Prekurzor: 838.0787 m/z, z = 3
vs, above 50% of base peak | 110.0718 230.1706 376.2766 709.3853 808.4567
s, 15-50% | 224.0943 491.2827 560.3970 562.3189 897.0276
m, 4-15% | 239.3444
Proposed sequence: [+229.1629]-NFAFVHMNNSDEAMDAIK[+229.1629], 90%
Mods: a TMT 6/10/11-plex tag on the N-terminus and a TMT 6/10/11-plex tag on K18
Elemental formula: C104[13C]8H172N26[15N]2O33S2
Explained intensity: 91%
Cleavages seen: 6 of 17
Protein's organism: Danio rerio
Observed mass: 2511.214 Da
Residues the ladder does not order: N1-F2, H6-D15, A16-I17
Assignments: 110.0718 immonium H, 230.1706 cleaved tag, 376.2766 y1, 491.2827 b2, 560.3970 y3, 562.3189 b3, 709.3853 b4, 808.4567 b5

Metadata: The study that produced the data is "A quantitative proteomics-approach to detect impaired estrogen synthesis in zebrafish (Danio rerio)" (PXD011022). Species sampled: Danio rerio. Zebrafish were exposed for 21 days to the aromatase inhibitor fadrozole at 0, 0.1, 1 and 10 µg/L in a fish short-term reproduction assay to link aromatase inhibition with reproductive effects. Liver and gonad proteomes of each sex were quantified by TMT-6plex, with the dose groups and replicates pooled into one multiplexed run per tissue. Experimental condition: material: testis; time: 21 days exposure. The sample was digested using trypsin. Analysis was carried out on Q Exactive.